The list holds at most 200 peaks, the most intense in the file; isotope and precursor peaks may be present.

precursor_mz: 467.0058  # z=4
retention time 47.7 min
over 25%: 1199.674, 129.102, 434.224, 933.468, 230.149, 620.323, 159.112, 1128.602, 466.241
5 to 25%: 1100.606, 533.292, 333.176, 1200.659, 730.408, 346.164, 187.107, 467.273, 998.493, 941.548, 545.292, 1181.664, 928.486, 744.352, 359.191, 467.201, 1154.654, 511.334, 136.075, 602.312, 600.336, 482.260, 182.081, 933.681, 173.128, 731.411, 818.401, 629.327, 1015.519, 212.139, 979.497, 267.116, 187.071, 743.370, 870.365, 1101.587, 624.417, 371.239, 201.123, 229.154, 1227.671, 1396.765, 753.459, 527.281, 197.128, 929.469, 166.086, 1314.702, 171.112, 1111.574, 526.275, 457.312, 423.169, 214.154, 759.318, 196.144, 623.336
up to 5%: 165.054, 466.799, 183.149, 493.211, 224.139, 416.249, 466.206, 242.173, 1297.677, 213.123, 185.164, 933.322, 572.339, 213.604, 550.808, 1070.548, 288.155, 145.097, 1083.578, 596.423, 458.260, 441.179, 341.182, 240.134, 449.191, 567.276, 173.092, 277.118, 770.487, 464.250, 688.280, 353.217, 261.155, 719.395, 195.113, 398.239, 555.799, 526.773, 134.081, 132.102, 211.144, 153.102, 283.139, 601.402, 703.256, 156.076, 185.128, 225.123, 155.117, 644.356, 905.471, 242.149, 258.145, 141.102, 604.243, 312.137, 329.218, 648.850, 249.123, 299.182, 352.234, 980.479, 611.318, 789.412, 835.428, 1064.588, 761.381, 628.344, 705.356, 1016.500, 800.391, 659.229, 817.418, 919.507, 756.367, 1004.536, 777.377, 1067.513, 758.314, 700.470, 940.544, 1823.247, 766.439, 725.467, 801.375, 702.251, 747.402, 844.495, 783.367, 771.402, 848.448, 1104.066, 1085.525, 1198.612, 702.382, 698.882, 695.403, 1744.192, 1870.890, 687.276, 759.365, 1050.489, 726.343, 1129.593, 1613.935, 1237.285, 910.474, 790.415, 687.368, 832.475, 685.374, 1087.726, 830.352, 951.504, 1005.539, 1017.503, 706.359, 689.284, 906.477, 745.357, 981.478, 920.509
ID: QLKEFDGKSLVSVTKEG
Match confidence: 0.90
Mods: none | Theoretical neutral mass: 1863.9942 Da | Error: -0.1 ppm | Bonds covered: 10 of 16 | Neutral mass: 1863.994 Da | Order not fixed by the main ion series: Q1-L2, K3-D6, K15-G17
Peak annotations:
ion	m/z
y2-H2O	187.071
a2	214.154
b2-H2O	224.139
b2-NH3	225.123
b2	242.149
y5-H2O^2	258.145
internal SVT	288.155
internal KSL	329.218
y3	333.176
internal TKE-H2O	341.182
b3-H2O	352.234
b3-NH3	353.217
internal TKE	359.191
internal SVTK	416.249
y4	434.224
internal VTKE	458.260
b4-NH3	482.260
y5	533.292
y6-H2O	602.312
y6	620.323
b5-H2O	628.344
b5-NH3	629.327
y7	719.395
b6-H2O	743.370
b6-NH3	744.352
b6-NH3 isotope	745.357
b6	761.381
b7-H2O	800.391
b7-NH3	801.375
b7	818.401
y8	832.475
y9	919.507
y9 isotope	920.509
b8-H2O	928.486
b8-NH3	929.469
b9-H2O	1015.519
b9-NH3	1016.500
b9-NH3 isotope	1017.503
b10-H2O	1128.602
b11-H2O	1227.671
b12-H2O	1314.702

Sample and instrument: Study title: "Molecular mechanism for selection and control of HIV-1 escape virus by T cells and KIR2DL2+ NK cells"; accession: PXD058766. Species in the dataset: Homo sapiens and Human immunodeficiency virus 1. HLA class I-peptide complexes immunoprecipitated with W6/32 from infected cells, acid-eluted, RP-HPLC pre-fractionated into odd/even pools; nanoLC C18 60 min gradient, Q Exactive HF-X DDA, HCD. Sample conditions: strain: CD4.221-C*12:02; material: B lymphoblastoid cells; treatment: HIV-1 NL4-3 infection; genotype: virus wild type; time: 3 days post infection; extract: HLA class I peptides (W6/32 immunoprecipitation); fraction: odd fraction pool. Digestion enzyme: none used.